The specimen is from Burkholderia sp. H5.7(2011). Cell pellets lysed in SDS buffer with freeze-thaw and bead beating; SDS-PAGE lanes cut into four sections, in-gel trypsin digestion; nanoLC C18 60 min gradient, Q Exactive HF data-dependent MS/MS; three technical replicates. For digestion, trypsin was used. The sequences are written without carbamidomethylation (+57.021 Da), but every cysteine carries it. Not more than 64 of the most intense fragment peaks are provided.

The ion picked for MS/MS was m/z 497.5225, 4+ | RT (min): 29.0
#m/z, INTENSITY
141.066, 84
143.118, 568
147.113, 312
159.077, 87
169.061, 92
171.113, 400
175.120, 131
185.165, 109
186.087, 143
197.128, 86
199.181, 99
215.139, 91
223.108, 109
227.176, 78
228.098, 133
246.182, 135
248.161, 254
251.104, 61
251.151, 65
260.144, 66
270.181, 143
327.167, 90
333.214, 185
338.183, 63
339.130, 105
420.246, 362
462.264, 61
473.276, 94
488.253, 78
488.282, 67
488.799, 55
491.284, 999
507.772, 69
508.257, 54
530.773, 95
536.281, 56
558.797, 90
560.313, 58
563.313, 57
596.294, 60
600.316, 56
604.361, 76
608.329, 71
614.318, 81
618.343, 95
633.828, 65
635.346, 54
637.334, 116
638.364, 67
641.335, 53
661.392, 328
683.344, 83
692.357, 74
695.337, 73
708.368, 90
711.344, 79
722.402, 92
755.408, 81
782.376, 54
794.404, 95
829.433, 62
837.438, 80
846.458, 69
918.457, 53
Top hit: VAVLHDKQSYGQGIASSVK, confident
Modified residues: none
Formula: C87H143N25O28
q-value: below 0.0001
Precursor neutral mass: 1986.061 Da
Residues whose order the peaks leave open: V1-A2, L4-D6, K7-Q12
Explained peaks:
mz,ion
147.113,y1+
246.182,y2+
333.214,y3+
420.246,y4+
491.284,y5+
604.361,y6+
661.392,y7+
171.113,b2+
270.181,b3+
635.346,b6+
692.357,b13++
614.318,b18+++
473.276,y5-H2O+
829.433,y9-NH3+
683.344,b13-H2O++
143.118,a2+
141.066,int AS-H2O
159.077,int AS
186.087,int GQ
223.108,int SY-CO
251.104,int SY
251.151,int LH